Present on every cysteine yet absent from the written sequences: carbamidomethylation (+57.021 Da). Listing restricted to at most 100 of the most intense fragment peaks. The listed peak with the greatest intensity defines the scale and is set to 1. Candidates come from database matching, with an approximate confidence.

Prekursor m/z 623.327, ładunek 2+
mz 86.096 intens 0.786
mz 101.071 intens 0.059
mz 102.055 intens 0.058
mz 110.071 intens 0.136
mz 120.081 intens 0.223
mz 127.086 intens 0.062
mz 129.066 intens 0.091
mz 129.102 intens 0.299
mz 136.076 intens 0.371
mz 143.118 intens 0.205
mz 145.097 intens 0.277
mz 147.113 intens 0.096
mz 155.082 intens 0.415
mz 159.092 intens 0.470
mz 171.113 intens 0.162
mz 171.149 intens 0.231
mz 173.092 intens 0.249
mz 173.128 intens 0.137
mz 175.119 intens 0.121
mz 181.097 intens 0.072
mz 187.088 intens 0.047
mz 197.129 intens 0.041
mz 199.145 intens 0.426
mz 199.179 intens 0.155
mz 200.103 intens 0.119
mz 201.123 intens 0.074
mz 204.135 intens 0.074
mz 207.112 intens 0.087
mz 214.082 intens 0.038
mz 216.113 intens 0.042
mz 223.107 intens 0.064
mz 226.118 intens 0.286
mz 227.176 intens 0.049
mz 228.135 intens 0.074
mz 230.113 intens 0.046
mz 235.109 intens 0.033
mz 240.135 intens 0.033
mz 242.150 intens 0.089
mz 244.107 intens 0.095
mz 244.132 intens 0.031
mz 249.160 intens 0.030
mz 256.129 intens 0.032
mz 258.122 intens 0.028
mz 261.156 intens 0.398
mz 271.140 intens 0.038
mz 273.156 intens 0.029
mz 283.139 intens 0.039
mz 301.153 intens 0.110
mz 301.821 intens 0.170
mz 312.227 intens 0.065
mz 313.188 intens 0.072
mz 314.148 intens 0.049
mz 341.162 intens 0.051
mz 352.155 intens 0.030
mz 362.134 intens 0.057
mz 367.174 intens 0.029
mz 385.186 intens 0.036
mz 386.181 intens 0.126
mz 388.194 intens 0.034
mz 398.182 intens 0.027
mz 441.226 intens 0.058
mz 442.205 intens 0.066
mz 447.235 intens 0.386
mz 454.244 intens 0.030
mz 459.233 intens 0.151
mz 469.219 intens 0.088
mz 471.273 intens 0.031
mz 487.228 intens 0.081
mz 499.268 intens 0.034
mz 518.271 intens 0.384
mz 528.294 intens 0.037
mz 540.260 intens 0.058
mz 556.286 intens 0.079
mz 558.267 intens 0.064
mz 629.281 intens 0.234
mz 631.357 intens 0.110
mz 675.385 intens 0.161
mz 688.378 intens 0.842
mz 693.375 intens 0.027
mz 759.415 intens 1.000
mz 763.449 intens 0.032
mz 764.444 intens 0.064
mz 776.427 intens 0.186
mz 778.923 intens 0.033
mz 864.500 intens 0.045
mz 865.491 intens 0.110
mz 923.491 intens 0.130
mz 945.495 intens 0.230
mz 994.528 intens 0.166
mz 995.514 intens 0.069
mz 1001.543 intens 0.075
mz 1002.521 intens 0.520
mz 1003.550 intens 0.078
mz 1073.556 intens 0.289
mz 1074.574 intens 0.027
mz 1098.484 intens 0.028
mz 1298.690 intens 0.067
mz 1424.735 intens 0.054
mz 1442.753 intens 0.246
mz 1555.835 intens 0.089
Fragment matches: 86.096 (immonium L/I), 101.071 (AG-CO internal), 129.066 (AG internal), 129.102 (y1-H2O), 145.097 (a2), 147.113 (y1), 155.082 (b2-H2O), 159.092 (immonium W), 173.092 (b2), 204.135 (y2), 216.113 (GW-CO internal), 226.118 (b3-H2O), 230.113 (TAG internal), 242.150 (AGI internal), 244.107 (GW internal), 244.132 (b3), 258.122 (WA internal), 261.156 (y3), 273.156 (a4), 283.139 (b4-H2O), 301.153 (b4), 313.188 (AGIA internal), 386.181 (AGWA internal), 447.235 (y4), 459.233 (a5), 469.219 (b5-H2O), 487.228 (b5), 518.271 (y5), 540.260 (b6-H2O), 558.267 (b6), 631.357 (y6), 688.378 (y7), 759.415 (y8), 945.495 (y9), 1002.521 (y10), 1073.556 (y11)
Ranking:
1. ATAGWAGIAWGGK, strong
PTMs: none
Elemental formula: C58H84N16O15
Theoretical neutral mass: 1244.6302 Da
Protein match: Cellobiose dehydrogenase-like cytochrome domain-containing protein (SMACR_06841, A0A8S8ZHS2)
Organism: Sordaria macrospora
Precursor neutral mass: 1244.639 Da
Probably mixed in: VAGAAISSHMDIDKVAFTGSTVVGR [z=4] - 171.113 (b2), 175.119 (y1), 228.135 (b3), 776.427 (y8), 923.491 (y9), 994.528 (y10)

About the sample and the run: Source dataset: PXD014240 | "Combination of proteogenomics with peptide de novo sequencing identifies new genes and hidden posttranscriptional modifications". Organism: Sordaria macrospora. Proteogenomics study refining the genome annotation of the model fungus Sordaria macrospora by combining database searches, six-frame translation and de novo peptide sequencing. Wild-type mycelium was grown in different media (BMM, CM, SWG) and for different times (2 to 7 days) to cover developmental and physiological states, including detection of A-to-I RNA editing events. Proteolytic enzyme: trypsin.